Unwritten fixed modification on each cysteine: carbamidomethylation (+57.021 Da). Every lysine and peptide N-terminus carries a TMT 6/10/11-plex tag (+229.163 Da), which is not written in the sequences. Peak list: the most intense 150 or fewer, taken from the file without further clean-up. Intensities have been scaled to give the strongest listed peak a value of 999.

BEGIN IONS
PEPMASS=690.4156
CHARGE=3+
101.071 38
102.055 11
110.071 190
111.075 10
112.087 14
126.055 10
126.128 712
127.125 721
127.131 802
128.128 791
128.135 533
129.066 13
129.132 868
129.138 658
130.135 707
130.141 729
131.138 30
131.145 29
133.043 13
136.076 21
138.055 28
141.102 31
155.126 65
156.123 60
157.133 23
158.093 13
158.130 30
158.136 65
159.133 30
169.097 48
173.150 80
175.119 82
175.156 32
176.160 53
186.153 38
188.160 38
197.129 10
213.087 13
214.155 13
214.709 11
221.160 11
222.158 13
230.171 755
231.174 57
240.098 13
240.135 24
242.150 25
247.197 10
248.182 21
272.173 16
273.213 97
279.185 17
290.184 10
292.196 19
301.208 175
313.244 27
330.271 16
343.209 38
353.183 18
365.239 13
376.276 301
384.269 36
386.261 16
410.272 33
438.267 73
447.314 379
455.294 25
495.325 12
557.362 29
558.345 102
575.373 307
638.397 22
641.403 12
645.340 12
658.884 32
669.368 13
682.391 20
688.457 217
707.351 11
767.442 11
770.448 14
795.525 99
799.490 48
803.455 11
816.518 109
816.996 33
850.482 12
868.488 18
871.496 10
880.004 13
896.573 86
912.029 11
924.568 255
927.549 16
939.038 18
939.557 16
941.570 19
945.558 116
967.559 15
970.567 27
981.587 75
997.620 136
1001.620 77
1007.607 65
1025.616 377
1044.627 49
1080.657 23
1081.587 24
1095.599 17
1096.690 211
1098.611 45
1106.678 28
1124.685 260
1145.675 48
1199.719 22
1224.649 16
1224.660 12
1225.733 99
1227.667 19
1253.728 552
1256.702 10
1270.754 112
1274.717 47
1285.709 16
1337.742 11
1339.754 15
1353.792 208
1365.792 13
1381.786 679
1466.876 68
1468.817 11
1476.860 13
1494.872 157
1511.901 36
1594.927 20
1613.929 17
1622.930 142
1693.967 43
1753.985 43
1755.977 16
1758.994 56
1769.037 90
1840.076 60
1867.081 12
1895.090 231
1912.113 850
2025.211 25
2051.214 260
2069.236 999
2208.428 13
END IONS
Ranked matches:
1) AHKETVEQLQAK	99%
Elemental formula: C83[13C]12H160N21[15N]3O26
Precursor mass error: +0.0 ppm
Explained intensity: 80%
Backbone bonds with an ion: 11 of 11
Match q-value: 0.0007
Source protein: Protein FAM76B (FAM76B, Q5HYJ3)
Location: 301-312
Observed mass: 2068.225 Da
Residues the ladder does not order: none
Annotated peaks:
  101.071 imm Q
  102.055 imm E
  110.071 imm H
  111.075 imm H iso1
  126.128 reporter ion
  127.125 reporter ion
  127.131 reporter ion
  128.128 reporter ion
  128.135 reporter ion
  129.132 reporter ion
  129.138 reporter ion
  130.135 reporter ion
  130.141 reporter ion
  131.138 reporter ion
  131.145 reporter ion
  214.155 int. QL-CO
  230.171 tag ion
  231.174 tag ion iso1
  242.150 int. QL
  273.213 a1
  301.208 b1
  376.276 y1
  410.272 a2
  438.267 b2
  447.314 y2
  495.325 int. HK
  557.362 y3-H2O
  558.345 y3-NH3
  575.373 y3
  682.391 b8-H2O++
  688.457 y4
  795.525 b3
  799.490 y5-NH3
  803.455 b10-NH3++
  816.518 y5
  896.573 a4
  924.568 b4
  927.549 y6-H2O
  945.558 y6
  997.620 a5
  1007.607 b5-H2O
  1025.616 b5
  1044.627 y7
  1096.690 a6
  1106.678 b6-H2O
  1124.685 b6
  1145.675 y8
  1225.733 a7
  1253.728 b7
  1256.702 y9-H2O
  1274.717 y9
  1353.792 a8
  1381.786 b8
  1466.876 a9
  1476.860 b9-H2O
  1494.872 b9
  1594.927 a10
  1622.930 b10
  1693.967 b11
  1769.037 y11
  2069.236 parent

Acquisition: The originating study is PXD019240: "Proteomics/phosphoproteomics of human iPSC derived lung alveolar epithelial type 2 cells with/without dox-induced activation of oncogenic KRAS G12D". The sample analysed here came from Homo sapiens. Recorded for this sample: strain: iPSC line with NKX2-1 GFP and SFTPC tdTomato reporters; material: iPSC-derived alveolar epithelial type 2 cells; genotype: doxycycline-inducible KRAS G12D in AAVS1; extract: whole proteome; tmt mix: doxycycline vs vehicle. Peptides were generated by digestion with trypsin. Acquired on Q Exactive HF-X. Charge deconvolution was applied to those fragments whose charge was readable.